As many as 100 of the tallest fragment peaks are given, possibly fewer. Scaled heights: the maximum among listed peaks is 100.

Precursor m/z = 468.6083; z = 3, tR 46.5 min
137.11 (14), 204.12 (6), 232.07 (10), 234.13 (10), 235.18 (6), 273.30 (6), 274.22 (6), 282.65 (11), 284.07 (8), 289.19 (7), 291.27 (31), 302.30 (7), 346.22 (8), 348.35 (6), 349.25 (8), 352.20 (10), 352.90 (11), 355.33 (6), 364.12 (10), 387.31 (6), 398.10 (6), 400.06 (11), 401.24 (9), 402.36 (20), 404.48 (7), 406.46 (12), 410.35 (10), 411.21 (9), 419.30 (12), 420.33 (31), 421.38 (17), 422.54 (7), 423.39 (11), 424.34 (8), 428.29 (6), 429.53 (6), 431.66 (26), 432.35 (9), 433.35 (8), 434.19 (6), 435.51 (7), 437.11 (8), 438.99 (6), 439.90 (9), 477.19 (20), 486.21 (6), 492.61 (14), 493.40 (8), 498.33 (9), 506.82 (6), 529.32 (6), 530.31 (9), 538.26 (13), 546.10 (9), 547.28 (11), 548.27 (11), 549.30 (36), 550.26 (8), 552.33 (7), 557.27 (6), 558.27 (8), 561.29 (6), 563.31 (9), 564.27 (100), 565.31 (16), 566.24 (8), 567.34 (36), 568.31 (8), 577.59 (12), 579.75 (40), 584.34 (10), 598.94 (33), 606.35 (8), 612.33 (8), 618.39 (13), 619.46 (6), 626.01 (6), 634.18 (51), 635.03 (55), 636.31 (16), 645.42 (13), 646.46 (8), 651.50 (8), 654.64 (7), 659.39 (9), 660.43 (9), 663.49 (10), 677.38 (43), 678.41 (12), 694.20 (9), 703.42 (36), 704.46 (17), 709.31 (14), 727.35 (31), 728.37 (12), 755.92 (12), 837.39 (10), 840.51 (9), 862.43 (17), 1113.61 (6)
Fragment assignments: {"291.27": "y2 +K(+8)K(+8)", "477.19": "y4 +AD", "564.27": "y5 +S", "282.65": "y5++", "677.38": "y6 +L", "837.39": "y7 +C(cam)", "419.30": "y7++", "492.61": "y8++ +F", "549.30": "y9++ +I", "598.94": "y10++ +V", "634.18": "y11++ +A", "420.33": "b4", "567.34": "b5 +F", "284.07": "b5++", "727.35": "b6 +C(cam)", "364.12": "b6++", "840.51": "b7 +L", "1113.61": "b10 +SAD", "557.27": "b10++", "137.11": "y1-H2O", "547.28": "y5-NH3", "659.39": "y6-H2O", "410.35": "y7-H2O++", "289.19": "b3-H2O", "402.36": "b4-H2O", "709.31": "b6-H2O", "565.31": "y5 isotope", "568.31": "b5 isotope", "678.41": "y6 isotope", "728.37": "b6 isotope"}
Suggested sequence: K(+8)AVIFC(cam)LSADK(+8)K(+8)
Reliability: almost certain, 99%
Modified residues: a heavy SILAC label on K1, carbamidomethylation on C6, a heavy SILAC label on K11 and a heavy SILAC label on K12
Bond coverage: 9 of 11
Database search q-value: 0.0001
Protein match: Destrin (DSTN, P60981)
Position in protein: 34-45
Protein's organism: Homo sapiens
Order taken from the database: A9-D10

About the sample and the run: The material is from Homo sapiens. Conditions of this sample: strain: RPE-1; material: cell lysate; extract: GFP nanotrap immunoprecipitation; silac channels: GFP (light), GFP-SNX3 (medium), GFP-SNX12 (heavy). Peptides were produced with trypsin as the protease. The peptide ions were fragmented by CID; the mass spectrometer was LTQ Orbitrap Velos. Fragments were measured at unit resolution, so match them within 0.5 m/z.